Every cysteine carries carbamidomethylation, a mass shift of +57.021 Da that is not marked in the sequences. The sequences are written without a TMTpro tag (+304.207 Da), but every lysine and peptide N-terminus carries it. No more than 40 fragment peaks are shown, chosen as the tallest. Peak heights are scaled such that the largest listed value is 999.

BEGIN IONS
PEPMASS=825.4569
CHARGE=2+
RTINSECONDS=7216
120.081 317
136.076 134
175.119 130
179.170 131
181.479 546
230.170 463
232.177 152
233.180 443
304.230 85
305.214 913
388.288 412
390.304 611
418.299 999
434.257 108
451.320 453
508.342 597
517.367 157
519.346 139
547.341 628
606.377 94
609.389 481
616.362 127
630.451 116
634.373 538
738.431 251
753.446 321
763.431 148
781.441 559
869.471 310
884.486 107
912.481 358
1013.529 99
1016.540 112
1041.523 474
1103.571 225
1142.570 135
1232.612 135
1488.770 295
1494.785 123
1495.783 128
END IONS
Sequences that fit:
- LESFMETGK	99%
PTMs: only the fixed ones; Elemental formula: C61[13C]14H122N12[15N]4O22S; Error: +0.1 ppm; Matched intensity: 73%; Bonds covered: 8 of 8; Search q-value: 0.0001; Neutral mass: 1648.899 Da
Fragment ions: {"120.081": "immonium F", "305.214": "whole tag", "390.304": "a1", "418.299": "b1", "451.320": "y1", "508.342": "y2", "519.346": "a2", "547.341": "b2", "606.377": "a3", "609.389": "y3", "616.362": "b3-H2O", "634.373": "b3", "738.431": "y4", "753.446": "a4", "763.431": "b4-H2O", "781.441": "b4", "869.471": "y5", "884.486": "a5", "912.481": "b5", "1013.529": "a6", "1016.540": "y6", "1041.523": "b6", "1103.571": "y7", "1142.570": "b7", "1232.612": "y8"}

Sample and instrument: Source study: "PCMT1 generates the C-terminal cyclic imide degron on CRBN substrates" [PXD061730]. Species listed for the study: Homo sapiens and Mus musculus. Recorded for this sample: run type: fraction series; material: hippocampus; tmt channels: wild type and Crbn knockout mice (4 each); fraction: 14. Digestion was done with trypsin. Instrument: Orbitrap Eclipse; fragmentation: HCD.